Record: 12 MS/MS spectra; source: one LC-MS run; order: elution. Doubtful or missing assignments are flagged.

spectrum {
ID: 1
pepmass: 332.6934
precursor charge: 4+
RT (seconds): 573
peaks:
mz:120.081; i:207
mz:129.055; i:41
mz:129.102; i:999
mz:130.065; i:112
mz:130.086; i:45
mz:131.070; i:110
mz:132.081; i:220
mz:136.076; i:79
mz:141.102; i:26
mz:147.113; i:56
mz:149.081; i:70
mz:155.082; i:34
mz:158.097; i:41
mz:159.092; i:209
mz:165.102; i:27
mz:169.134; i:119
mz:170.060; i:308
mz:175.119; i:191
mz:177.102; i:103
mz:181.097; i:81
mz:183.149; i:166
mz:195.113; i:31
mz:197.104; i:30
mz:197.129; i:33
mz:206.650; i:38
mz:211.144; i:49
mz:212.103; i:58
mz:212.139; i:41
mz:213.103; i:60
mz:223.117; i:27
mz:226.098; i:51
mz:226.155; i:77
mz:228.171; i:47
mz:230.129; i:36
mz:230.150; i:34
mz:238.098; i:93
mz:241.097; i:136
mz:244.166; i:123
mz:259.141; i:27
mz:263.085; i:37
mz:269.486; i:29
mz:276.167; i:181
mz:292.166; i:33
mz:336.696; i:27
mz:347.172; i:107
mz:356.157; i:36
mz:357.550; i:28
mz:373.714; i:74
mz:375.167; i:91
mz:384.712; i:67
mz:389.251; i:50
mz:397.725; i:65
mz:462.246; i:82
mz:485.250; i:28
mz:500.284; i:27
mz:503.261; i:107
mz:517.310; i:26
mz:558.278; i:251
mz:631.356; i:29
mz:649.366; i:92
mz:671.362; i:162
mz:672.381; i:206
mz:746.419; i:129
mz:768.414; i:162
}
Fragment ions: {"129.102": "y(1)-H2O+", "130.086": "y(1)-NH3+", "136.076": "imm Y", "147.113": "y(1)+", "159.092": "imm W", "226.155": "y(2)-H2O+", "230.129": "a(2)+", "244.166": "y(2)+", "357.550": "y(10)+++", "373.714": "y(7)++", "517.310": "y(4)-H2O+", "649.366": "y(6)+", "746.419": "y(7)+"}
ID: WAPVKPGGYKPK (strong, 90%)

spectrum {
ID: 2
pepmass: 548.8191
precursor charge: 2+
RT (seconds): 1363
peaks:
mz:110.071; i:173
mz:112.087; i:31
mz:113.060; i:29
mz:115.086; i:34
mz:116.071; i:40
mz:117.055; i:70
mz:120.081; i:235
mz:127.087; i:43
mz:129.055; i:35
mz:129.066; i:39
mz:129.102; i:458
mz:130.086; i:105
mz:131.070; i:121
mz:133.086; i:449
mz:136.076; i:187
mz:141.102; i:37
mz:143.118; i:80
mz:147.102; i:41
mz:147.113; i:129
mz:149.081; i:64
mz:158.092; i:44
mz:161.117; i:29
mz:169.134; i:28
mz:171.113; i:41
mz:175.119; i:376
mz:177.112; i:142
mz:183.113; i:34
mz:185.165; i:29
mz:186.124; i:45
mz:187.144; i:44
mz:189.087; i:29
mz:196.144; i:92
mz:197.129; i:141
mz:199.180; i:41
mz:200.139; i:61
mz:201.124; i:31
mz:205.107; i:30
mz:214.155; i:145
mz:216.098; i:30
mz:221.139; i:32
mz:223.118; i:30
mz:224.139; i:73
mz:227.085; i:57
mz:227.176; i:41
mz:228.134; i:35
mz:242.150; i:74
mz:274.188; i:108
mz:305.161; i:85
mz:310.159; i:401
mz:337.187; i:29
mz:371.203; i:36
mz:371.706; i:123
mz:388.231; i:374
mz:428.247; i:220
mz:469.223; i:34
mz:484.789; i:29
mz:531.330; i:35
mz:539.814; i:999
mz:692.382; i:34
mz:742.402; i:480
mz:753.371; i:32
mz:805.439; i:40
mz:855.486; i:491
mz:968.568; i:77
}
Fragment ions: {"112.087": "imm R-NH3", "158.092": "y(1)-NH3+", "175.119": "y(1)+", "199.180": "internal LL-CO", "214.155": "a(2)+", "224.139": "b(2)-H2O+", "227.176": "internal LL", "242.150": "b(2)+", "274.188": "y(2)+", "371.203": "y(3)-NH3+", "371.706": "y(4)++", "388.231": "y(3)+", "428.247": "y(5)++", "469.223": "internal K(bio)N", "484.789": "y(6)++", "539.814": "precursor-H2O++", "692.382": "b(4)-NH3+", "742.402": "y(4)+", "805.439": "b(5)-H2O+", "855.486": "y(5)+", "968.568": "y(6)+"}
ID: QLLK(bio)NVR (strong, 90%)

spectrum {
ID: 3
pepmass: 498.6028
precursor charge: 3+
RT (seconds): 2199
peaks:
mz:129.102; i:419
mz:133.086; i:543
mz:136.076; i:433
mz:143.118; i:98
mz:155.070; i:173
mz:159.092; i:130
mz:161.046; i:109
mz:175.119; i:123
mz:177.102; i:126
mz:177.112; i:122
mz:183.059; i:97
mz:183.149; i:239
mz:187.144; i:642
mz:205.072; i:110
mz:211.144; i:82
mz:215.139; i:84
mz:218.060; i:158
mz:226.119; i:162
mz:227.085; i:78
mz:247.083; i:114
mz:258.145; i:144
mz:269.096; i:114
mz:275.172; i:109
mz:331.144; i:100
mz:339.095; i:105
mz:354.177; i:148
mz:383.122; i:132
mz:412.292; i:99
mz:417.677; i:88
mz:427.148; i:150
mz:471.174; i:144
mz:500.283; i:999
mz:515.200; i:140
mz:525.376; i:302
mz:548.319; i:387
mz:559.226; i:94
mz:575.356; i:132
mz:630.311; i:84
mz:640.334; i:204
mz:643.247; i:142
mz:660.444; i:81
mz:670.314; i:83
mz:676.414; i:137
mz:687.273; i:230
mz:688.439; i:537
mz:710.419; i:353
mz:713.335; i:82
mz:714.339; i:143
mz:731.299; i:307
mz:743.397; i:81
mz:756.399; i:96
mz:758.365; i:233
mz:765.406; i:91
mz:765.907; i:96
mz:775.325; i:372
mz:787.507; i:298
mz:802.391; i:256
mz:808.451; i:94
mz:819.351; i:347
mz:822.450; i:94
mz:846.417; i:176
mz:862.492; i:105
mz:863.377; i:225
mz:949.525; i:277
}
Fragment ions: {"136.076": "imm Y", "159.092": "imm W", "175.119": "y(1)+", "187.144": "a(2)+", "215.139": "b(2)+", "548.319": "y(4)+", "640.334": "y(10)++", "676.414": "y(5)+", "862.492": "y(6)+", "949.525": "y(7)+"}
ID: TIC(cam)GISWKPLYR (strong, 95%)

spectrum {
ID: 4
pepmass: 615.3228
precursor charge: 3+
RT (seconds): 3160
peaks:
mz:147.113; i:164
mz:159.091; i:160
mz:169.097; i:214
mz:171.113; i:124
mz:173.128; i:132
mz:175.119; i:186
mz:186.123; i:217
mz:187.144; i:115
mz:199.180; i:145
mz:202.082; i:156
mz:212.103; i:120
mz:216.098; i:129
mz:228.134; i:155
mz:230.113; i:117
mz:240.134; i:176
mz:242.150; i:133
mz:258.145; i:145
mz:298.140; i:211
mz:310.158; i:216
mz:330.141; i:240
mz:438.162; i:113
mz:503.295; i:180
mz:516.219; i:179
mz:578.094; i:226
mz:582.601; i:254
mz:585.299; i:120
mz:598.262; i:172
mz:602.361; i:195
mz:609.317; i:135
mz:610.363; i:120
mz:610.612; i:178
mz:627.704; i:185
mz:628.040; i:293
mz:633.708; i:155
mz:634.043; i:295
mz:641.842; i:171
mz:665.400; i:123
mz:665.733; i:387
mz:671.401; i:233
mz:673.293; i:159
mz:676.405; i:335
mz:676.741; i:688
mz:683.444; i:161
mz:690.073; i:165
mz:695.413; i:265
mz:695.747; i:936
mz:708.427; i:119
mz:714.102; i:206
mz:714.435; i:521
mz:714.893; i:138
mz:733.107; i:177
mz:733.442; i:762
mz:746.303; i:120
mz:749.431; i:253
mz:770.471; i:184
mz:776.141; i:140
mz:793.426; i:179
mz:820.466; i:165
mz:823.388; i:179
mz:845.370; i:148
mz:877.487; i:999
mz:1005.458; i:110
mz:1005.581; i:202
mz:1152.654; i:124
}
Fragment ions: {"175.119": "y(1)+", "216.098": "internal GTG", "230.113": "a(2)+", "503.295": "y(9)++", "602.361": "y(5)+", "609.317": "precursor-NH3+++", "673.293": "b(7)-H2O+", "749.431": "y(6)+", "793.426": "y(15)++", "820.466": "y(7)+", "877.487": "y(8)+", "1005.581": "y(9)+", "1152.654": "y(10)+"}
ID: QEGTGAFFKGAFSNILR with an M+1 precursor (very strong, 99%)

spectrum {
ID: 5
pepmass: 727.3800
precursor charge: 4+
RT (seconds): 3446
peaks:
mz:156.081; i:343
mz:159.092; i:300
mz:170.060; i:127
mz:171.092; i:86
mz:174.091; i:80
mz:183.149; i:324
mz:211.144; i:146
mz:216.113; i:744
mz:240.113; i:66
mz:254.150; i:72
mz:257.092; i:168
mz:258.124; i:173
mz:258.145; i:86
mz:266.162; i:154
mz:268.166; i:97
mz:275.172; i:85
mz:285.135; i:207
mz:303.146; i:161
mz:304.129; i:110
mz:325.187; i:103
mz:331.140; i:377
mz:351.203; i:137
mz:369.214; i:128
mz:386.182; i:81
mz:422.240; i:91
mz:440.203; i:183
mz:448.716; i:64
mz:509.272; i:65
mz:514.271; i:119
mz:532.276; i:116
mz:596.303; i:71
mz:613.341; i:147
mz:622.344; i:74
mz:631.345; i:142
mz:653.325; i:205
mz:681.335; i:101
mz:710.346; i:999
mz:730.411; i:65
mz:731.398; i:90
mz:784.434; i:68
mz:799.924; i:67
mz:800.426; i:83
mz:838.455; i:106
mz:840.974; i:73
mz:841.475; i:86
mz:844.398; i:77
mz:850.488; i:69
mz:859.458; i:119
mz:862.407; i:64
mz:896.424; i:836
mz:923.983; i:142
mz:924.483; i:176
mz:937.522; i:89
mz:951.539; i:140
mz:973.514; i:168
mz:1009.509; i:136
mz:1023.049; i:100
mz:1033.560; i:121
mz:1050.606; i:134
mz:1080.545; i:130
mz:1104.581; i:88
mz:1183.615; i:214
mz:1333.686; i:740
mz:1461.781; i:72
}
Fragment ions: {"159.092": "imm W", "183.149": "internal PL-CO", "211.144": "internal PL", "216.113": "a(1)+", "254.150": "internal PGV", "258.145": "y(2)-NH3+", "266.162": "internal HK", "268.166": "internal PLG", "275.172": "y(2)+", "285.135": "internal FH", "303.146": "a(2)+", "325.187": "internal PGVA", "331.140": "b(2)+", "369.214": "internal PLGT", "386.182": "internal TFH", "422.240": "y(3)+", "440.203": "y(8)-NH3++", "448.716": "y(8)++", "509.272": "y(4)+", "532.276": "internal PLGTY", "596.303": "y(5)+", "631.345": "internal PLGTYV", "653.325": "y(6)+", "681.335": "b(6)-H2O+", "710.346": "y(7)+", "731.398": "y(14)++", "799.924": "y(15)++", "800.426": "y(15)++ M+1", "844.398": "b(7)-H2O+", "859.458": "y(24)+++", "862.407": "b(7)+", "896.424": "y(8)+", "923.983": "y(17)++", "924.483": "y(17)++ M+1", "973.514": "y(18)++", "1009.509": "y(9)+", "1023.049": "y(19)++", "1080.545": "y(10)+", "1104.581": "y(20)++", "1183.615": "y(22)++", "1333.686": "y(13)+", "1461.781": "y(14)+"}
ID: (cam)-WSPLGTYVVTFHKPGVAIWGGSSFQK (moderate, 70%); or something unlisted (very weak, 30%)

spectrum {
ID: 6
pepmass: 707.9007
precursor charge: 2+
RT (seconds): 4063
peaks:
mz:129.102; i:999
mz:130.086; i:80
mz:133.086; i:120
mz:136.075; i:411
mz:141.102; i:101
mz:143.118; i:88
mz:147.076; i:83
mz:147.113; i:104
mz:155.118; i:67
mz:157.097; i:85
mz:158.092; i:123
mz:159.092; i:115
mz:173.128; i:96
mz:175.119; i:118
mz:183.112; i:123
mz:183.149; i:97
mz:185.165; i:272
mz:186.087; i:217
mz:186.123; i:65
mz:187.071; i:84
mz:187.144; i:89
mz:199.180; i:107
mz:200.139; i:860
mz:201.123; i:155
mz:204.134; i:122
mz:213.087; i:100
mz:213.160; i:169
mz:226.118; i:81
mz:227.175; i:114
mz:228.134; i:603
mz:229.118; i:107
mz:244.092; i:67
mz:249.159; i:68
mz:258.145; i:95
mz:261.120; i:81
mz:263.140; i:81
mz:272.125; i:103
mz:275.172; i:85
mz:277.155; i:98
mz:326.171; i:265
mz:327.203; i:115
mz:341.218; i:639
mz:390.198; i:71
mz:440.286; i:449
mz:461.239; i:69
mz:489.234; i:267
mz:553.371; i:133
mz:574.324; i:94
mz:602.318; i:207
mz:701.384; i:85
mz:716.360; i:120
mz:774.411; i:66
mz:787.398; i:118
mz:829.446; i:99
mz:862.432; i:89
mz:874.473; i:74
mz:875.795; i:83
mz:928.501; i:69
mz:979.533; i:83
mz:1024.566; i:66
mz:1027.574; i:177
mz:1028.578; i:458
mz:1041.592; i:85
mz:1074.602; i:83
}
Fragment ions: {"136.075": "imm Y", "147.076": "y(2)+", "200.139": "a(2)+", "228.134": "b(2)+", "244.092": "y(3)-NH3+", "261.120": "y(3)+", "326.171": "internal IPD", "341.218": "b(3)+", "440.286": "b(4)+", "489.234": "internal PDLY", "553.371": "b(5)+", "602.318": "internal PDLYI", "716.360": "internal PDLYIN", "862.432": "y(8)+", "1024.566": "b(9)-NH3+", "1041.592": "b(9)+"}
ID: NILVIPDLYINAG (very strong, 99%)

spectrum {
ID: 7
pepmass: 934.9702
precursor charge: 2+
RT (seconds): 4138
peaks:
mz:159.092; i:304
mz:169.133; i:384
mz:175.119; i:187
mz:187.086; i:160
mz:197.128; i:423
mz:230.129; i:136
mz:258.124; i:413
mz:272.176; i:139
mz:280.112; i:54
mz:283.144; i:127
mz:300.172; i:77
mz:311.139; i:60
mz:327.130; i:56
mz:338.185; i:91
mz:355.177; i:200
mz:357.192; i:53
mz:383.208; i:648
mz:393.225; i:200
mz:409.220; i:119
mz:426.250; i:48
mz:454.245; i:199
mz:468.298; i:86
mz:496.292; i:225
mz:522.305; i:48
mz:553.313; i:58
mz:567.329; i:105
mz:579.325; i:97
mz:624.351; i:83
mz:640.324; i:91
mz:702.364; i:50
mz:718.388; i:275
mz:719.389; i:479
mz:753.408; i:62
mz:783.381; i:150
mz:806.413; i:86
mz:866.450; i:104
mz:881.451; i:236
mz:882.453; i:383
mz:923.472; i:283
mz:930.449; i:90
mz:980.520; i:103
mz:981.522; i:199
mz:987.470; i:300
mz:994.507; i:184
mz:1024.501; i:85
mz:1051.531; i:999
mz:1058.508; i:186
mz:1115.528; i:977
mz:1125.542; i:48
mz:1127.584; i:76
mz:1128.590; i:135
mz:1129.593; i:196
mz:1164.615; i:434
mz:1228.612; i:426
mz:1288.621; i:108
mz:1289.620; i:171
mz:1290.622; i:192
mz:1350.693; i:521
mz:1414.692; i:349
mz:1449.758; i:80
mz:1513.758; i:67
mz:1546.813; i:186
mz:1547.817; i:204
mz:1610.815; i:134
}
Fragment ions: {"159.092": "imm W", "175.119": "y(1)+", "230.129": "a(2)+", "258.124": "b(2)+", "338.185": "y(2)+", "355.177": "b(3)+", "357.192": "internal WLG", "383.208": "internal WPV", "409.220": "y(3)+", "426.250": "a(4)+", "454.245": "b(4)+", "496.292": "internal PVWL", "522.305": "y(4)+", "553.313": "internal PVWLG", "579.325": "y(5)+", "624.351": "internal PVWLGA", "640.324": "b(5)+", "753.408": "b(6)+", "783.381": "y(7)+", "866.450": "y(8)-CH4SO+", "923.472": "y(9)-CH4SO+", "930.449": "y(8)+", "987.470": "y(9)+", "994.507": "y(10)-CH4SO+", "1051.531": "y(11)-CH4SO+", "1058.508": "y(10)+", "1115.528": "y(11)+", "1164.615": "y(12)-CH4SO+", "1228.612": "y(12)+", "1289.620": "b(12)+", "1290.622": "b(12)+ M+1", "1350.693": "y(13)-CH4SO+", "1414.692": "y(13)+", "1449.758": "y(14)-CH4SO+", "1513.758": "y(14)+", "1546.813": "y(15)-CH4SO+", "1547.817": "y(15)-CH4SO+ M+1", "1610.815": "y(15)+"}
ID: AWPVWLGAGFGM(ox)GIAYR with an M+1 precursor (very strong, 99%)

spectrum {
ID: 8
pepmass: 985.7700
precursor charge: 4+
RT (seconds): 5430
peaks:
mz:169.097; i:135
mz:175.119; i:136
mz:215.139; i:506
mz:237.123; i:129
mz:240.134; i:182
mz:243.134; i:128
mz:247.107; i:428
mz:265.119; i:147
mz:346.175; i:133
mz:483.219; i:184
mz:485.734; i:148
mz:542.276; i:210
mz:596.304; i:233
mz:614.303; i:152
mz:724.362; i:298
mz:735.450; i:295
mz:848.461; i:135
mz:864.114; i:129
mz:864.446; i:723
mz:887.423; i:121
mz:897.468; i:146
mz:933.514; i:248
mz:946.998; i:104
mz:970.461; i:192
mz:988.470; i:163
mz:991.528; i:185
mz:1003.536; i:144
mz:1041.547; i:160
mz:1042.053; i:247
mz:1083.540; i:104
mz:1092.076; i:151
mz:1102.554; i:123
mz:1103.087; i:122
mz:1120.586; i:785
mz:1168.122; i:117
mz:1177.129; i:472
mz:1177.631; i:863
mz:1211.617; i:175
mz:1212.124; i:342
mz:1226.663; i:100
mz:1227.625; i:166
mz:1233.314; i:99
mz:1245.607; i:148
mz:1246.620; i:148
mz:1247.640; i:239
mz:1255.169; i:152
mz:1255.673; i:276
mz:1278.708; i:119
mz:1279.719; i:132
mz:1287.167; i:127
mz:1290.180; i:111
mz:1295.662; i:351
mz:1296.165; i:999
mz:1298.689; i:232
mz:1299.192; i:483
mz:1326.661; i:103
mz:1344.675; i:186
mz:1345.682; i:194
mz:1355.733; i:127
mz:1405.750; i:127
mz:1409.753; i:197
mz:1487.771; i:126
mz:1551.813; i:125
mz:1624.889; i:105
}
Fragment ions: {"175.119": "y(1)+", "215.139": "a(2)+", "240.134": "internal PAA", "243.134": "b(2)+", "483.219": "internal PAANE", "596.304": "b(6)+", "735.450": "y(6)+", "848.461": "y(15)++", "933.514": "y(17)++", "1041.547": "y(19)++", "1042.053": "y(19)++ M+1", "1092.076": "y(20)++", "1120.586": "y(21)++", "1168.122": "y(22)-H2O++", "1177.129": "y(22)++", "1177.631": "y(22)++ M+1", "1226.663": "y(23)++", "1255.169": "y(24)++", "1255.673": "y(24)++ M+1", "1278.708": "y(11)+", "1279.719": "y(11)+ M+1", "1290.180": "y(25)-NH3++", "1298.689": "y(25)++", "1299.192": "y(25)++ M+1", "1326.661": "b(12)-NH3+", "1405.750": "y(27)++", "1409.753": "y(12)+", "1624.889": "y(14)+"}
ID: EIPAANELQYTLSGVIGTTDGIASKMTTNNIFTIAKR with an M+1 precursor (strong, 90%)

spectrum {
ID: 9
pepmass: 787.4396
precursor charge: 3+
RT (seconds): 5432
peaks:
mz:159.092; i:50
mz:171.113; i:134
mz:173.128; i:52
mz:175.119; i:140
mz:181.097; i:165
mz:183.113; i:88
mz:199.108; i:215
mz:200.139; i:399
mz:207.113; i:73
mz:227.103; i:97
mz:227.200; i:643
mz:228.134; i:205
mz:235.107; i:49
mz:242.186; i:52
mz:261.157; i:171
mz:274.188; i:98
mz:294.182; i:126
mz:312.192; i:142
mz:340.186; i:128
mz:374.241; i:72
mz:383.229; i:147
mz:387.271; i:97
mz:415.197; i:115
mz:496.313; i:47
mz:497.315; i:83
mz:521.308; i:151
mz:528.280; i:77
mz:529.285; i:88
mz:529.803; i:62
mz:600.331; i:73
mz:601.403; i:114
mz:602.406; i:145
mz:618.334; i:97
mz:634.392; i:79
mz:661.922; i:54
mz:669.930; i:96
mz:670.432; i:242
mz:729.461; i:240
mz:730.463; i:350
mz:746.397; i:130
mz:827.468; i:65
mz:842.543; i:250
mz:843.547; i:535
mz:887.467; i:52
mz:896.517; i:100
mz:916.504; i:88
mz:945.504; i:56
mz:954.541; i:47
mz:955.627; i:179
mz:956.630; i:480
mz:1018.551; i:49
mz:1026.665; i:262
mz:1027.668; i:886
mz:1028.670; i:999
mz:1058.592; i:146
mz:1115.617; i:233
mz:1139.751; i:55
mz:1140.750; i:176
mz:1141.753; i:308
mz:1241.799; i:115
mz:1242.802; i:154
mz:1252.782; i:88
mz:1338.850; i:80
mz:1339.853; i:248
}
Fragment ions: {"200.139": "a(2)+", "228.134": "b(2)+", "261.157": "y(2)+", "374.241": "y(3)+", "521.308": "y(4)+", "529.803": "y(9)++", "634.392": "y(5)+", "827.468": "b(7)+", "1018.551": "y(18)++", "1058.592": "y(9)+", "1115.617": "y(10)+"}
ID: NLPEIFLFASLGPNNVIFINK (strong, 90%)

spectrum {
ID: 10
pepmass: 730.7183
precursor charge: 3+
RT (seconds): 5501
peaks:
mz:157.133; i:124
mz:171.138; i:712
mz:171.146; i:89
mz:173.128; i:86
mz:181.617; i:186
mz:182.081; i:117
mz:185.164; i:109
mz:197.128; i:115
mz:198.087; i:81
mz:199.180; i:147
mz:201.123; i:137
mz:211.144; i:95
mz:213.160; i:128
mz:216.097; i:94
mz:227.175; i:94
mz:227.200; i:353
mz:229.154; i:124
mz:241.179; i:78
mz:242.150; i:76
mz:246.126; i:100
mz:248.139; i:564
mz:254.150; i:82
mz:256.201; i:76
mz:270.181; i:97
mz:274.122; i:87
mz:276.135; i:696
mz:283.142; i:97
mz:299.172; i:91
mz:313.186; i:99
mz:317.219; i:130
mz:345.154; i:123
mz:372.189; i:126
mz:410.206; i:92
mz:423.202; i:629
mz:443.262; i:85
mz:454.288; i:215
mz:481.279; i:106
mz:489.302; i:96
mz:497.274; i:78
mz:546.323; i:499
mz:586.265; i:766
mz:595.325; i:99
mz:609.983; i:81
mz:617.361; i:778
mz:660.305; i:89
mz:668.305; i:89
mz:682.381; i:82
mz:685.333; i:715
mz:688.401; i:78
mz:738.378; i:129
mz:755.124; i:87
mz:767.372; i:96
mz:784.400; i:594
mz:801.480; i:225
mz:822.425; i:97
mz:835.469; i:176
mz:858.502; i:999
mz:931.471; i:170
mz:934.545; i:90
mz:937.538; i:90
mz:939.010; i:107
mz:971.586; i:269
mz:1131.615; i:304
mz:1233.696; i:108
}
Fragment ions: {"229.154": "y(2)-NH3+", "242.150": "internal LGA", "246.126": "internal C(cam)L-CO", "248.139": "a(2)+", "274.122": "internal C(cam)L", "276.135": "b(2)+", "313.186": "internal GAIA", "317.219": "y(3)+", "410.206": "internal FYV", "423.202": "b(3)+", "489.302": "y(5)+", "546.323": "y(6)+", "586.265": "b(4)+", "617.361": "y(7)+", "685.333": "b(5)+", "784.400": "b(6)+", "801.480": "y(9)+", "858.502": "y(10)+", "931.471": "b(7)+", "971.586": "y(11)+", "1131.615": "y(12)+"}
ID: (cam)-AFFYVVFQC(cam)LGAIAGTAAVK (moderate, 75%); or something unlisted (very weak, 25%)

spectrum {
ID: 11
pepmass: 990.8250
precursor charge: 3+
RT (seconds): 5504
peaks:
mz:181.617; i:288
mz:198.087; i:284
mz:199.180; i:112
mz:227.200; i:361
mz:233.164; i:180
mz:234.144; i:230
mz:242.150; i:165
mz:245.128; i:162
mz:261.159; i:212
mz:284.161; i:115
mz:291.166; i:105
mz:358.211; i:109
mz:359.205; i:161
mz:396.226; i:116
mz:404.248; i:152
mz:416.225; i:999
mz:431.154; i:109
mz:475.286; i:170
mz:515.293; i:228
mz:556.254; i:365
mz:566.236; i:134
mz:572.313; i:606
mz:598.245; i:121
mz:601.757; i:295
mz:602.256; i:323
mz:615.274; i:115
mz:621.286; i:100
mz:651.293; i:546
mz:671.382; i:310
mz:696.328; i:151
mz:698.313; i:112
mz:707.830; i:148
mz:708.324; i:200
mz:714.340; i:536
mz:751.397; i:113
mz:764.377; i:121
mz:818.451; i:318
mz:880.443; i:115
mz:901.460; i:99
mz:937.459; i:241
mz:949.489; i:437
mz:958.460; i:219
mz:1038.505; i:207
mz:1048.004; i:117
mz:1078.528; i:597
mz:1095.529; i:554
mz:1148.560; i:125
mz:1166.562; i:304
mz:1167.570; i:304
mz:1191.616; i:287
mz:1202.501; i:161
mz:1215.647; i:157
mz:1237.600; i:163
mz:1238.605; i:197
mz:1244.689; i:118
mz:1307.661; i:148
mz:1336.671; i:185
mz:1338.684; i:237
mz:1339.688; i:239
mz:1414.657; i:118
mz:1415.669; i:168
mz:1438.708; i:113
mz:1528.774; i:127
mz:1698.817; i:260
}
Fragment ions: {"358.211": "internal PFI", "359.205": "y(3)+", "416.225": "y(4)+", "515.293": "y(5)+", "572.313": "y(6)+", "598.245": "b(7)-NH3+", "615.274": "b(7)+", "671.382": "y(7)+", "696.328": "b(8)-H2O+", "714.340": "b(8)+", "818.451": "y(8)+", "949.489": "y(9)+", "958.460": "b(10)+", "1078.528": "y(10)+", "1191.616": "y(11)+", "1338.684": "y(12)+", "1339.688": "y(12)+ M+1", "1698.817": "y(16)+"}
ID: ATAGEANVPFITVSGSEFLEMFVGVGPSR with an M+1 precursor (strong, 90%)

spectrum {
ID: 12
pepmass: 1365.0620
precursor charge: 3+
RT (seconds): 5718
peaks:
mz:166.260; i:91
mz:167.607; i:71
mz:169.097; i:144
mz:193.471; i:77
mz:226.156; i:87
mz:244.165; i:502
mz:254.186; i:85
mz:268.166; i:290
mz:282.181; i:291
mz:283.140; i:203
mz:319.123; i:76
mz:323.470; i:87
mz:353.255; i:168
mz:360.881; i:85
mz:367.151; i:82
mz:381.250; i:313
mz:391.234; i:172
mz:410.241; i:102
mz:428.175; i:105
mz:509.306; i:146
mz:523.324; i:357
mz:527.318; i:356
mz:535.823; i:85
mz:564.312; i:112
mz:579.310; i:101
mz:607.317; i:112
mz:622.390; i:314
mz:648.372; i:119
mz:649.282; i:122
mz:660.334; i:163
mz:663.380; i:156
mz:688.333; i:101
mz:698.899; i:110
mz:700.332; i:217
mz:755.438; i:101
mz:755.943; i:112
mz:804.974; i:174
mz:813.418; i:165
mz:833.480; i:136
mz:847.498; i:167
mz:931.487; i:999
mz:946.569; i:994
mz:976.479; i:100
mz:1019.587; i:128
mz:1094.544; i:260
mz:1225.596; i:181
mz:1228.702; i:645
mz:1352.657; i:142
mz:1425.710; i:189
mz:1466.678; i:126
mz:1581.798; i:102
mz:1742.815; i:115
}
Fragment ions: {"169.097": "internal PA", "226.156": "y(2)-H2O+", "244.165": "y(2)+", "268.166": "b(3)+", "282.181": "internal PAI", "283.140": "internal PGQ", "353.255": "a(4)+", "381.250": "b(4)+", "391.234": "y(3)+", "410.241": "internal PAIQ", "428.175": "internal PGEGS", "509.306": "b(5)+", "523.324": "internal PAIQL", "564.312": "internal PGQPAL", "607.317": "internal PNLPGQ", "622.390": "b(6)+", "648.372": "y(6)+", "833.480": "b(8)+", "931.487": "y(9)+", "946.569": "b(9)+", "1094.544": "y(10)+", "1228.702": "b(12)+", "1466.678": "y(13)+", "1742.815": "y(15)+"}
ID: VPAIQLPNLPGQPALVESLVIAEYLDEQYPGEGSLFPK with an M+1 precursor (strong, 90%)

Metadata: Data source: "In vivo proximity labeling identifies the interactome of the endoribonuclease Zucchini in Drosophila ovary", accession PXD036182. The sample was obtained from Drosophila melanogaster. Recorded for this sample: material: ovary; genotype: transgenic Zucchini-TurboID; treatment: bait: Zucchini-TurboID; extract: streptavidin-enriched biotinylated peptides. Digestion: trypsin. Instrument = Orbitrap Eclipse; fragmentation = HCD.